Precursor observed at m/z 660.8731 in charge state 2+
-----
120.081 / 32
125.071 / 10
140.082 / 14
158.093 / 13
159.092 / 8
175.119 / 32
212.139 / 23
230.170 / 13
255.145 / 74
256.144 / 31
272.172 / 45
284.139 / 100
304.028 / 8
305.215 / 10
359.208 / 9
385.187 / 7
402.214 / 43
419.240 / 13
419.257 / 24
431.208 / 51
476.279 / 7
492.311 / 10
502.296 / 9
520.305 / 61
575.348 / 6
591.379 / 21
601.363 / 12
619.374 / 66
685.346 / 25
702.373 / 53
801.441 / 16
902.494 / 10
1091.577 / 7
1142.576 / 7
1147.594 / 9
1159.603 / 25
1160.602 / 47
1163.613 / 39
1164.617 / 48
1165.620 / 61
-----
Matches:
1) (+304.21)-NTVPWFPR - 99%
Modifications: a TMTpro tag on the N-terminus
Theoretical neutral mass: 1319.7311 Da
Mass error: +0.4 ppm
Share of listed intensity explained: 68%
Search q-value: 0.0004
Protein: Phenylalanine-4-hydroxylase (Pah, P04176)
Order not fixed by the main ion series: P4-W5
Fragment ions: immonium F 120.08; y1-NH3 158.09; immonium W 159.09; y1 175.12; y2-NH3 255.15; internal PW-CO 256.14; y2 272.17; internal PW 284.14; intact tag 305.22; y3-NH3 402.21; y3 419.24; b1 419.26; internal PWF 431.21; a2 492.31; b2-H2O 502.30; b2 520.31; a3 591.38; b3-H2O 601.36; b3 619.37; y5-NH3 685.35; y5 702.37; y6 801.44

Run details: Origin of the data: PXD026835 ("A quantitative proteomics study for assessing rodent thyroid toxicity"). The sample under study is from Rattus norvegicus. Tissue lysed in RIPA buffer with inhibitors; SP3 digestion with trypsin; TMTpro 16-plex labelling; two fractions; nano-LC (UltiMate 3000, NanoMate ESI) on Q Exactive HF, top-15 data-dependent acquisition. Conditions of this sample: strain: Wistar (RjHan:WI), male; material: liver; fraction: 1. Digestion: trypsin. Spectra were recorded on Q Exactive HF using HCD fragmentation.